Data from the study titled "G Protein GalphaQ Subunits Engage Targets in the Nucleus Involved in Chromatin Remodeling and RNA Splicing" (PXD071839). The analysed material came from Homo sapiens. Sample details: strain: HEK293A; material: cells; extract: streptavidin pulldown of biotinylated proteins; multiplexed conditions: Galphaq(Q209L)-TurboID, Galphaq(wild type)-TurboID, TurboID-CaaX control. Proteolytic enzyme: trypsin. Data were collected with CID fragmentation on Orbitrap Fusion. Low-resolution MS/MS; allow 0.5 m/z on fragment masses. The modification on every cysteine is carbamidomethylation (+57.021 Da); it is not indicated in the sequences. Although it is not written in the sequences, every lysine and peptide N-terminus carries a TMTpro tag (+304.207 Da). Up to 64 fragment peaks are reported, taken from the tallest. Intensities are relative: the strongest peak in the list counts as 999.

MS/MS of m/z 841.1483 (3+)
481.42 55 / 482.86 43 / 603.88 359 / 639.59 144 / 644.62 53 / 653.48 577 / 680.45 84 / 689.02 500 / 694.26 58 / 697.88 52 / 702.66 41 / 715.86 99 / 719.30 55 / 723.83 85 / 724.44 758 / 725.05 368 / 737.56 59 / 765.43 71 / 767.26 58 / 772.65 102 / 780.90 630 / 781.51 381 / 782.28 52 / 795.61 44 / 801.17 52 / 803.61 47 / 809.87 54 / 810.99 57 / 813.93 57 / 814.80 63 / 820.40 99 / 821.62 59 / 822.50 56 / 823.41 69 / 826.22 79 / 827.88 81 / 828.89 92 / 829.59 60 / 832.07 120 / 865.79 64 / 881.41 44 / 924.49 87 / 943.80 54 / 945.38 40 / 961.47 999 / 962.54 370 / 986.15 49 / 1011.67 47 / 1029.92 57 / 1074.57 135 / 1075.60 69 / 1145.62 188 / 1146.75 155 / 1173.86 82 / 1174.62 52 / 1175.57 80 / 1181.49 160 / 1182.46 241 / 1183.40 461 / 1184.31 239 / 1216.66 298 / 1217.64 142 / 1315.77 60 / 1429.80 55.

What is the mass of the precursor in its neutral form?
2520.423 Da, calculated as (m/z − 1.00728) × 3.

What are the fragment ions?
694.26 -> y6, 765.43 -> y7, 961.47 -> y9, 481.42 -> y9 2+, 1074.57 -> y10, 1145.62 -> y11, 1216.66 -> y12, 1315.77 -> y13, 715.86 -> y14 2+, 737.56 -> b1, 482.86 -> b3 2+, 603.88 -> b5 2+, 653.48 -> b6 2+, 689.02 -> b7 2+, 724.44 -> b8 2+, 780.90 -> b9 2+, 829.59 -> b10 2+, 827.88 -> y16-NH3 2+ or y16-H2O 2+, 962.54 -> y9 isotope, 1146.75 -> y11 isotope, 1217.64 -> y12 isotope

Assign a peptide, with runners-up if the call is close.
KINQNVAALPVASSVMDR (prob. 0.99)

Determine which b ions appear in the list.
b1, b3, b5, b6, b7, b8, b9 and b10.

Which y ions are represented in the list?
y6, y7, y9, y10, y11, y12, y13 and y14.

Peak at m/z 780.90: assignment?
m/z 780.90 represents b9 2+, namely the first 9 residues (KINQNVAAL), charge 2+.

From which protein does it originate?
Dual E2 ubiquitin-conjugating enzyme/E3 ubiquitin-protein ligase BIRC6 (BIRC6, Q9NR09), residues 241 to 258.